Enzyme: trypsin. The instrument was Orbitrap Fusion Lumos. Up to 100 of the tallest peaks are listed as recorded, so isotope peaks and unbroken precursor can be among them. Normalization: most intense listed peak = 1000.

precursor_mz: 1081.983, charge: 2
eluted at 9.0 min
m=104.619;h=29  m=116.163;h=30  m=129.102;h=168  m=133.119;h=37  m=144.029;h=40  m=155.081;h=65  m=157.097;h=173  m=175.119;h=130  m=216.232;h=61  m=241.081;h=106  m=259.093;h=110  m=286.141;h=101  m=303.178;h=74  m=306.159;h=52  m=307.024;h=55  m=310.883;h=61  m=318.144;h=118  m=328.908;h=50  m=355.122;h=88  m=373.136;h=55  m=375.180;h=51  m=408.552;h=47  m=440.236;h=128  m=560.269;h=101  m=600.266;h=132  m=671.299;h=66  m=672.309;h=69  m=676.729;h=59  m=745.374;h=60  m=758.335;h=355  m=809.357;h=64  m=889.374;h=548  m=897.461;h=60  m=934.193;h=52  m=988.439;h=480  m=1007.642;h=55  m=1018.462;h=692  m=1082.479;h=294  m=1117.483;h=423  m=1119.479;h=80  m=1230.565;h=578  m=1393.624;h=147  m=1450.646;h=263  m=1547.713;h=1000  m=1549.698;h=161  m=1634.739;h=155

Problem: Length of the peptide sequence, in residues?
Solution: 19 amino acid residues.

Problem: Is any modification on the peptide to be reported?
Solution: Yes: carbamidomethylation on C16.

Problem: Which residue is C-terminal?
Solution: R = arginine.

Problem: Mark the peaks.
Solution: 1547.713: y13, 1230.565: y10, 889.374: y7, 988.439: y8, 1117.483: y9, 758.335: y6, 1450.646: y12, 157.097: b2, 129.102: a2, 1634.739: y14, 1393.624: y11, 600.266: y4, 175.119: y1, 440.236: y3, 318.144: int. PGY, 259.093: int. EE, 241.081: int. EE-H2O, 560.269: int. PGYLE, 286.141: b3, 355.122: int. EEN-H2O, 303.178: y2, 671.299: y5, 155.081: int. PG, 809.357: y14-NH3++, 373.136: int. EEN

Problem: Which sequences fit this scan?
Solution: GVEENSPGYLEVMSAC(cam)HQR, probability 0.99

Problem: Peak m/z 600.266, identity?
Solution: m/z: 600.266 | Ion: y4 | Description: the last 4 residues (CHQR), charge 1+

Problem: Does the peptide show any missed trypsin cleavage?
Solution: Count: 0.